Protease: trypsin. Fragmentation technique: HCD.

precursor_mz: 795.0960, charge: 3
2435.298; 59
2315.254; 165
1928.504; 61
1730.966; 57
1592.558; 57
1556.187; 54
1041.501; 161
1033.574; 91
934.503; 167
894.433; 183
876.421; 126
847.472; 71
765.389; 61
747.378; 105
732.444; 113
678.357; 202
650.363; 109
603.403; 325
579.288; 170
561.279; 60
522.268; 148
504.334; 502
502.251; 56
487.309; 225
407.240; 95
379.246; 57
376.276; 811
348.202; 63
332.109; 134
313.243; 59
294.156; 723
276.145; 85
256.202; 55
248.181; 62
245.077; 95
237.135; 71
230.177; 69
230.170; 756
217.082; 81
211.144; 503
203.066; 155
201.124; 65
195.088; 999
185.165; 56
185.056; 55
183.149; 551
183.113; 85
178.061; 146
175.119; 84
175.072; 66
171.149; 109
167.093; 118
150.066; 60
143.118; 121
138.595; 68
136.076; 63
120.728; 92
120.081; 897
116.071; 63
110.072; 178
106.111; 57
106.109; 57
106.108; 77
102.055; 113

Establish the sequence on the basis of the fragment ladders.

The precursor has m/z 795.0960 and charge 3+, which gives a neutral mass of 2382.266 Da.

With water plus a proton (19.018) as the starting point, the y ladder from the C-terminus reads:
y1 376.276: +357.258 = K(+229.16)
y2 504.334: +128.058 = Q
y3 603.403: +99.069 = V
y4 732.444: +129.041 = E
y5 847.472: +115.028 = D
y6 934.503: +87.031 = S
y7 1033.574: +99.071 = V
The whole peptide (MH+) lies 1349.70 above the last y ion, matching a stretch that the mass alone does not identify

b ladder (N-terminus first), start = proton (1.007):
b2 195.088: +194.081 = a gap consistent with G + H
b3 294.156: +99.068 = V
b4 407.240: +113.084 = L/I
b5 522.268: +115.028 = D
b6 579.288: +57.020 = G
b7 678.357: +99.069 = V
b8 765.389: +87.032 = S
b9 894.433: +129.044 = E
b10 1041.501: +147.068 = F

b 1041.501 plus y 1033.574 differs from the neutral mass plus two protons by 309.21 = a stretch that the mass alone does not identify

Result: {194.081}VLDGVSEF{309.21}VSDEVQK[+229.1629], incomplete where a mass is shown. Each L may be isoleucine.

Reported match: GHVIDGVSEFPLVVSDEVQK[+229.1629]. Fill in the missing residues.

GH weighs 194.080, for the gap of 194.081.
PLV weighs 309.205, for the gap of 309.21.
Peptide mass: 2382.263 Da (calculated).

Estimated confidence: very high
Identified fragments: 195.088 (b(2)), 120.081 (Imm-F), 376.276 (y(1)), 230.170 (cleaved tag), 294.156 (b(3)), 183.149 (internal PL-CO), 211.144 (internal PL), 504.334 (y(2)), 603.403 (y(3)), 487.309 (y(2)-NH3), 678.357 (b(7)), 894.433 (b(9)), 110.072 (Imm-H), 579.288 (b(6)), 934.503 (y(6)), 1041.501 (b(10)), 203.066 (internal SD), 522.268 (b(5)), 332.109 (internal SDE), 876.421 (b(9)-H2O), 167.093 (a(2)), 732.444 (y(4)), 102.055 (Imm-E), 650.363 (a(7)), 747.378 (b(8)-H2O), 245.077 (internal DE), 407.240 (b(4)), 1033.574 (y(7)), 276.145 (b(3)-H2O), 217.082 (internal SE), 847.472 (y(5)), 237.135 (internal HV), 175.072 (internal SD-CO), 765.389 (b(8)), 561.279 (b(6)-H2O), 379.246 (a(4)), 185.056 (internal SD-H2O)